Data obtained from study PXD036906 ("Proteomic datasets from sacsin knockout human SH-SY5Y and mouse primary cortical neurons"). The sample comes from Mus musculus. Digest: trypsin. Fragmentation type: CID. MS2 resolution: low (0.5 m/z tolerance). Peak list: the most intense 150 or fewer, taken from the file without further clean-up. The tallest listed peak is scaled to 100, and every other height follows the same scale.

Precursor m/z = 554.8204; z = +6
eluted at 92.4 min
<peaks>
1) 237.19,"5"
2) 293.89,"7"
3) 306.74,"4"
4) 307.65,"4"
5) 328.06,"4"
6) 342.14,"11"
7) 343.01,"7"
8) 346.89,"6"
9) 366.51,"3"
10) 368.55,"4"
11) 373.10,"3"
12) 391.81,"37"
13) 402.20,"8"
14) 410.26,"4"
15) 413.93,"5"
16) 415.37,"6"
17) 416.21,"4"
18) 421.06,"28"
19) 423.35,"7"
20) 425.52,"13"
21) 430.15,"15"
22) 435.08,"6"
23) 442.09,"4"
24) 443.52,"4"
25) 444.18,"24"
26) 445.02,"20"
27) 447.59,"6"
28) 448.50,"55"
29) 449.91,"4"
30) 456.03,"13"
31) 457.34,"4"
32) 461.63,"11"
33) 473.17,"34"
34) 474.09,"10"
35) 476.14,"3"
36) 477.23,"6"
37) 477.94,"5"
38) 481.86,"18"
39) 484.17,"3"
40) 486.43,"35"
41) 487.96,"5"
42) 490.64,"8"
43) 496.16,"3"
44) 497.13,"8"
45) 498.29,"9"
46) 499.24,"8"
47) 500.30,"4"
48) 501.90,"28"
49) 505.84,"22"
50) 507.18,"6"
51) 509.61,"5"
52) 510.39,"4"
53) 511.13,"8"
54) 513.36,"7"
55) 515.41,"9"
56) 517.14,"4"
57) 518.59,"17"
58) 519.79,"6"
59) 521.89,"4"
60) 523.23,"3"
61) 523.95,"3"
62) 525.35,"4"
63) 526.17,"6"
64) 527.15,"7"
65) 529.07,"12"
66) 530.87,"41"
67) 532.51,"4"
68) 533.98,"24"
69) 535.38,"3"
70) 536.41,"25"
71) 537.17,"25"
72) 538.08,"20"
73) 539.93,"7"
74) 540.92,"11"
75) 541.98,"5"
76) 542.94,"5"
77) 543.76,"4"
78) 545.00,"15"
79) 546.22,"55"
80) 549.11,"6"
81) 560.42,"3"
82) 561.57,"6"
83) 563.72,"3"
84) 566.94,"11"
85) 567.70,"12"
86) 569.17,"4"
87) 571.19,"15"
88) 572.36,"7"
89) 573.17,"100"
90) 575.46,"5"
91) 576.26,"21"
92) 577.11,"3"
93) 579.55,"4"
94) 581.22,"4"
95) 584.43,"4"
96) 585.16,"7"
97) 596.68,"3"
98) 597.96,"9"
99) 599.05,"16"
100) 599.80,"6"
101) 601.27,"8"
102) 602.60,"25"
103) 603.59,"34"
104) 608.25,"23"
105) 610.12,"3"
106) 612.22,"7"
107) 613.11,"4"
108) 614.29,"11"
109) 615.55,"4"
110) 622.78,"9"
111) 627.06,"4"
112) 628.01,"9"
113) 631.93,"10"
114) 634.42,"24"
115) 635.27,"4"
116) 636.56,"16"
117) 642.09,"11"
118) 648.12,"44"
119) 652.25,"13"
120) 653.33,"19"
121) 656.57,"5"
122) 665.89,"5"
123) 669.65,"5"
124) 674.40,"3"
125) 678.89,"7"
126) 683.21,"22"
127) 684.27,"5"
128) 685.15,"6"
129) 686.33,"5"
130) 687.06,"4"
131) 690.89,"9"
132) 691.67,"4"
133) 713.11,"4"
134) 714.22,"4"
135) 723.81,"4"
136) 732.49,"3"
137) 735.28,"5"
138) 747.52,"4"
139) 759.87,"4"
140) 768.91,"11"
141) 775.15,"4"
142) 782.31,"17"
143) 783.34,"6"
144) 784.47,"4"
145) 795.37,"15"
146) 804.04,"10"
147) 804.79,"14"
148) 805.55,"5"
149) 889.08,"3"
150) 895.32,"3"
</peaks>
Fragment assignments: 391.81 -> b6^2 | 448.50 -> b7^2 | 473.17 -> y2 | 474.09 -> y2 13C | 648.12 -> y15^3 | 768.91 -> b14^2
Peptide call: (tmt)-GVLIAVLDTGVDPGAPGMQVTTDGK(tmt)PK(tmt)
Match confidence: confident
Formula: C139[13C]12H254N33[15N]3O44S | Cleavages seen: 5 of 26 | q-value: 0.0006 | Precursor neutral mass: 3322.879 Da | Order not fixed by the main ion series: G1-V6, D8-D12, P13-G14, A15-K25, P26-K27